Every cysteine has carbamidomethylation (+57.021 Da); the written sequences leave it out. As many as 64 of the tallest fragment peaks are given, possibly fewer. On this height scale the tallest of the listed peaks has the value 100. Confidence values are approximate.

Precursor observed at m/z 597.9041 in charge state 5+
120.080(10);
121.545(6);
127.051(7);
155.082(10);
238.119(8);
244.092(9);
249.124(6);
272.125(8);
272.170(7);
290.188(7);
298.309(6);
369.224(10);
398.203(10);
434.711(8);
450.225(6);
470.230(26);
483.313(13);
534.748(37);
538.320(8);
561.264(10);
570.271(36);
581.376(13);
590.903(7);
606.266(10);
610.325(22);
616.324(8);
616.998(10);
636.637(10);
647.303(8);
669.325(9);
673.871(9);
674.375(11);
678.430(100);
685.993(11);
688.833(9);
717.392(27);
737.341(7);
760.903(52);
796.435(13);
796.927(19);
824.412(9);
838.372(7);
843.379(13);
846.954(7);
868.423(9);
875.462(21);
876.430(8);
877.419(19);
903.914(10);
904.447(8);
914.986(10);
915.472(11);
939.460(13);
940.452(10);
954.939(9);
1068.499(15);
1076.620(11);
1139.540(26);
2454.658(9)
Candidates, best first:
1. KVTHGSEEAEAPGTASSAAEGPKDPPVLPR | firm, 99%
Modifications: none
Calculated mass: 2984.4839 Da
Matched intensity: 66%
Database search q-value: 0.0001
Ion assignments: 678.430 (y(6)); 760.903 (y(15)++); 534.748 (b(10)++); 570.271 (b(11)++); 717.392 (y(14)++); 1139.540 (b(11)); 470.230 (b(9)++); 610.325 (b(6)); 875.462 (y(18)++); 1068.499 (b(10)); 796.435 (y(16)++); 581.376 (y(5)); 939.460 (b(9)); 674.375 (y(13)++ M+1); 915.472 (y(19)-NH3++); 155.082 (internal PG); 914.986 (y(19)-H2O++); 561.264 (b(11)-H2O++); 398.203 (internal GPKD); 673.871 (y(13)++); 688.833 (b(14)-H2O++); 868.423 (b(8)); 434.711 (b(8)++); 538.320 (y(10)++); 272.125 (internal AEA); 647.303 (b(13)++); 616.324 (y(19)+++); 272.170 (y(2)); 846.954 (y(17)++)

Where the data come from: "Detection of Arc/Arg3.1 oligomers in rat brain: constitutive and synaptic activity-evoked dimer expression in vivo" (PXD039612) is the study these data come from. Sample: Rattus norvegicus. Peptides were generated by digestion with trypsin. Instrument and fragmentation method: Orbitrap Exploris 480, HCD.